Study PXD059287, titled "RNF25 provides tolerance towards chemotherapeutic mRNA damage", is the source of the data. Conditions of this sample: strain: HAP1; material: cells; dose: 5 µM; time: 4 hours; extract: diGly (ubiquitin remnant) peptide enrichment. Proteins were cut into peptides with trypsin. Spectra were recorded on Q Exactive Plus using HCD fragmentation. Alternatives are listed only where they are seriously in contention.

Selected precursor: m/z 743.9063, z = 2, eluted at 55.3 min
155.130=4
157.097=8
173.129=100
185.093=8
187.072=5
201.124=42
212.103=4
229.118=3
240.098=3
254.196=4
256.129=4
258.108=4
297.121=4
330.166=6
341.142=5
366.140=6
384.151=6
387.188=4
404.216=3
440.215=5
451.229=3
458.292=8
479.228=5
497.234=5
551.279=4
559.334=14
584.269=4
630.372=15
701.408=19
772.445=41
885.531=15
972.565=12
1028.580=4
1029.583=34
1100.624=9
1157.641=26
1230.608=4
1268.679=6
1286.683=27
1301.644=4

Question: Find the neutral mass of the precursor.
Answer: It is 1485.798 Da, since (m/z − 1.00728) × 2 gives that value.

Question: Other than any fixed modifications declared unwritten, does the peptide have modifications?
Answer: Yes, specifically a heavy SILAC label on K16.

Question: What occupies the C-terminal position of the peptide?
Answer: Lysine, i.e. K.

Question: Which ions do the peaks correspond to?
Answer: y1 +K[Label:13C(6)15N(2)] at 155.130 | y2 +V at 254.196 | y5 +TGF at 559.334 | y6 +A at 630.372 | y7 +A at 701.408 | y8 +A at 772.445 | y9 +I at 885.531 | y10 +S at 972.565 | y11 +G at 1029.583 | y12 +A at 1100.624 | y13 +G at 1157.641 | y14 +E at 1286.683 | b2 +TV at 201.124 | b3 +E at 330.166 | b4 +G at 387.188 | y14-H2O at 1268.679 | b5-H2O at 440.215 | b6-H2O at 497.234 | b7-H2O at 584.269 | a2 at 173.129 | int EG at 187.072 | int VE at 229.118 | int EGA-H2O at 240.098 | int EGA at 258.108

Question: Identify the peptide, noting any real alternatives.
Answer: TVEGAGSIAAATGFVK[Label:13C(6)15N(2)] [99%]